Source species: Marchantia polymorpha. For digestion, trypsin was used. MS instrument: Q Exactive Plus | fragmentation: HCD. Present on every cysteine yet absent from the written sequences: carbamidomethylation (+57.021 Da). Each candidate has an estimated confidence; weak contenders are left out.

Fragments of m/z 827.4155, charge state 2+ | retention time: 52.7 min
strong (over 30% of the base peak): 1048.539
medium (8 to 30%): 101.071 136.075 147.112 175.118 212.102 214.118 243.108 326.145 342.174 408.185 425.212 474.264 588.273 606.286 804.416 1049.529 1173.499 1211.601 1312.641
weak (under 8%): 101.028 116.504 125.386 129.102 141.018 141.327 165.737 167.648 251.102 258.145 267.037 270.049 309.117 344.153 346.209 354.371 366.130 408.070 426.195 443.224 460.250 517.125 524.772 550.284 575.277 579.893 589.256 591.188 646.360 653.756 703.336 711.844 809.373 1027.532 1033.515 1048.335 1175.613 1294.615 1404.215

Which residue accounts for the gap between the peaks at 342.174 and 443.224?
Between the peaks lies a gap of 101.050, matching threonine (T), for which the residue mass is 101.048.

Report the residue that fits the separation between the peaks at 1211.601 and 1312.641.
A residue mass of 101.048, that of threonine (T), matches the observed gap of 101.040.

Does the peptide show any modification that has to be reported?
None.

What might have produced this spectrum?
1) VNQTYPFSATAQAQK [99%]

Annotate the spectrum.
101.071 = immonium Q, 129.102 = y1-H2O, 136.075 = immonium Y, 147.112 = y1, 214.118 = b2, 243.108 = internal NQ, 258.145 = y2-NH3, 326.145 = internal NQT-H2O, 342.174 = b3, 344.153 = internal NQT, 346.209 = y3, 425.212 = b4-H2O, 426.195 = b4-NH3, 443.224 = b4, 474.264 = y4, 524.772 = y10++, 575.277 = internal PFSATA, 588.273 = b5-H2O, 589.256 = b5-NH3, 606.286 = b5, 703.336 = b6, 711.844 = y13-H2O++, 804.416 = y8, 1048.539 = y10, 1211.601 = y11, 1312.641 = y12